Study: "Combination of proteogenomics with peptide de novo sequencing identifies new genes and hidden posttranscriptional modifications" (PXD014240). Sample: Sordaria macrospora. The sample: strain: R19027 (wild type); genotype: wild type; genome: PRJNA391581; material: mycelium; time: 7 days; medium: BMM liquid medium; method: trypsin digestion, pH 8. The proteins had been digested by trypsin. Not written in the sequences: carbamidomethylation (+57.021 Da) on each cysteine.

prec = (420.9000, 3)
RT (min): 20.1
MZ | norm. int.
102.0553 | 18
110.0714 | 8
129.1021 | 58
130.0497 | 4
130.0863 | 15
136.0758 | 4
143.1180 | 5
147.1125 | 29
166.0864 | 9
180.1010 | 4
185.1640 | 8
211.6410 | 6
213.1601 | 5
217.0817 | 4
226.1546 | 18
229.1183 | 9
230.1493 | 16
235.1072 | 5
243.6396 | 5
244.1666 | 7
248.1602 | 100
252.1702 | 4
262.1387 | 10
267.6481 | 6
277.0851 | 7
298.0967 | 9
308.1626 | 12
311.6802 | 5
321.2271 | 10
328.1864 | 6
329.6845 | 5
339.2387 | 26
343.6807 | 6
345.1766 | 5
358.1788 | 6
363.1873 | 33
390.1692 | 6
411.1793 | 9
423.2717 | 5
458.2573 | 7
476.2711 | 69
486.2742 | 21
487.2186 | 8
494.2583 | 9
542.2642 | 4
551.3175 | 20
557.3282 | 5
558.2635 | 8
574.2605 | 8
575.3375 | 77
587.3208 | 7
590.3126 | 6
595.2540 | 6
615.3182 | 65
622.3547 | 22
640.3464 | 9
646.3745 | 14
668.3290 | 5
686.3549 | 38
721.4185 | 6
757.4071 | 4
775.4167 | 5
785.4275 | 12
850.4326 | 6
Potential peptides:
1. KPLM(ox)EAVLDTK (confidence 0.99)
Elemental formula: C55H97N13O18S
Calculated monoisotopic mass: 1259.6795 Da
Matched intensity: 83%
Cleavages seen: 9 of 10
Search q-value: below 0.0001
Protein: ATP-dependent 6-phosphofructokinase (SMACR_01314, A0A8S8ZWE2)
Protein positions: 396-406
Taxon: Sordaria macrospora
Neutral mass: 1259.678 Da
Assignments: 147.1125: y_1+, 248.1602: y_2+, 363.1873: y_3+, 476.2711: y_4+, 575.3375: y_5+, 646.3745: y_6+, 775.4167: y_7+, 226.1546: b_2+, 339.2387: b_3+, 486.2742: b_4+, 243.6396: b_4++, 615.3182: b_5+, 308.1626: b_5++, 686.3549: b_6+, 343.6807: b_6++, 785.4275: b_7+, 129.1021: y_1-H2O+, 130.0863: y_1-NH3+, 230.1493: y_2-H2O+, 345.1766: y_3-H2O+, 458.2573: y_4-H2O+, 557.3282: y_5-H2O+, 757.4071: y_7-H2O+, 321.2271: b_3-H2O+, 551.3175: b_5-CH4SO+, 622.3547: b_6-CH4SO+, 721.4185: b_7-CH4SO+, 587.3208: a_5+, 185.1640: internal VL-CO, 213.1601: internal VL, 217.0817: internal DT, 229.1183: internal LD, 277.0851: internal M(ox)E, 328.1864: internal VLD, 358.1788: internal PLM(ox), 390.1692: internal LM(ox)E, 487.2186: internal PLM(ox)E, 102.0553: imm E